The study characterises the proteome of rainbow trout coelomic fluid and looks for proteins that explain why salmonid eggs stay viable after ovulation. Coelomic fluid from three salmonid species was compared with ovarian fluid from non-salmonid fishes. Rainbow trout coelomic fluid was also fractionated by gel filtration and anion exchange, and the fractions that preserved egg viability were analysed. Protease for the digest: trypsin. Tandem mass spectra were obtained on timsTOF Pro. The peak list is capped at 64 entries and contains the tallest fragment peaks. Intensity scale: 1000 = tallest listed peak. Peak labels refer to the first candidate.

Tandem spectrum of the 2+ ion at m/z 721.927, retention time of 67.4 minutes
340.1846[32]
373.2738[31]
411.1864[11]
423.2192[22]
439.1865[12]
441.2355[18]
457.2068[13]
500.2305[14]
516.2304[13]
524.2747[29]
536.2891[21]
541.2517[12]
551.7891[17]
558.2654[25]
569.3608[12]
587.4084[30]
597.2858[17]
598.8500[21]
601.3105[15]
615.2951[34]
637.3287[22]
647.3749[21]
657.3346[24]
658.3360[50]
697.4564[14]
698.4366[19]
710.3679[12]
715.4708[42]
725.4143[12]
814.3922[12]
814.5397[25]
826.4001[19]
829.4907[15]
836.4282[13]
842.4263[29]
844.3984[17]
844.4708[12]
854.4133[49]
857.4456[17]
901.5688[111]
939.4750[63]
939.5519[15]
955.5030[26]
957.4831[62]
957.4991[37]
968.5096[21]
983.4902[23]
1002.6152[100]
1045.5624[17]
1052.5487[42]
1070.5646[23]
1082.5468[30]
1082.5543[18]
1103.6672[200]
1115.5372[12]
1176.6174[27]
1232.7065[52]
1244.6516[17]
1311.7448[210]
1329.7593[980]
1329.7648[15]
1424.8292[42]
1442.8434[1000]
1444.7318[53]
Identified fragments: {"340.1846": "b3", "373.2738": "y3", "423.2192": "b4-H2O", "441.2355": "b4", "516.2304": "internal-PETTS", "524.2747": "b5-H2O", "587.4084": "y5", "615.2951": "internal-PETTSV", "697.4564": "y6-H2O", "698.4366": "y6-NH3", "710.3679": "b7-H2O", "715.4708": "y6", "814.5397": "y7", "901.5688": "y8", "939.4750": "b9-H2O", "957.4831": "b9", "1002.6152": "y9", "1052.5487": "b10-H2O", "1070.5646": "b10", "1103.6672": "y10", "1232.7065": "y11", "1311.7448": "y12-H2O", "1329.7648": "y12", "1442.8434": "parent"}
ID: LPETTSVQTLILK
P(correct): 99%
Molecular formula: C65H115N15O21; Matched intensity: 55%; Backbone bonds with an ion: 10 of 12; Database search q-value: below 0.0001; Measured neutral mass: 1441.839 Da; Residues whose order the peaks leave open: I11-K13